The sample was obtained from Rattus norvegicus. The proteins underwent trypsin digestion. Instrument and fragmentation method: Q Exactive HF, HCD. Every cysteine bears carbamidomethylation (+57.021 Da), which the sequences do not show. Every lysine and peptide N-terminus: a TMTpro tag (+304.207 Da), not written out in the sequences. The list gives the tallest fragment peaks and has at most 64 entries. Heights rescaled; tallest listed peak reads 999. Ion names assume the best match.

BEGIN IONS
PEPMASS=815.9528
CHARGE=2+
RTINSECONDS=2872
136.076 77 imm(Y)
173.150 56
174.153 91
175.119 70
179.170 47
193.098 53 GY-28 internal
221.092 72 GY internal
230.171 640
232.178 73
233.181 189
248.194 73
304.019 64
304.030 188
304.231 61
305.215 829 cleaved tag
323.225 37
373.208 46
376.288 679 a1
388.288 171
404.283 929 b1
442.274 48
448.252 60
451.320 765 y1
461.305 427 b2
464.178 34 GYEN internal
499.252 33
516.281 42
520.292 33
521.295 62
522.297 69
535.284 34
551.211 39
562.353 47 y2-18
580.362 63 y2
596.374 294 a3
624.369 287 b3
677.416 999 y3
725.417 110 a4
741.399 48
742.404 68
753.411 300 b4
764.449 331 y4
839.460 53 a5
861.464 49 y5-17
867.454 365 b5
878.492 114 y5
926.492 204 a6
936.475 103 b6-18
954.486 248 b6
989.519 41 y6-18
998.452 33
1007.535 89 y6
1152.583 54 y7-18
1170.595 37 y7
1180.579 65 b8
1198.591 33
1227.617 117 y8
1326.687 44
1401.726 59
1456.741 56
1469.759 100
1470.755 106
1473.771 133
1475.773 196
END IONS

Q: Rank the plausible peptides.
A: VGYENSPEK
Assignment confidence: confident, 99%

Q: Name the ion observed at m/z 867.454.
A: m/z 867.454 corresponds to b5, i.e. the first 5 residues (VGYEN), charge 1+.

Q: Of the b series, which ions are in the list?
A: b1, b2, b3, b4, b5, b6 and b8.

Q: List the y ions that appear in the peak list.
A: y1, y2, y3, y4, y5, y6, y7 and y8.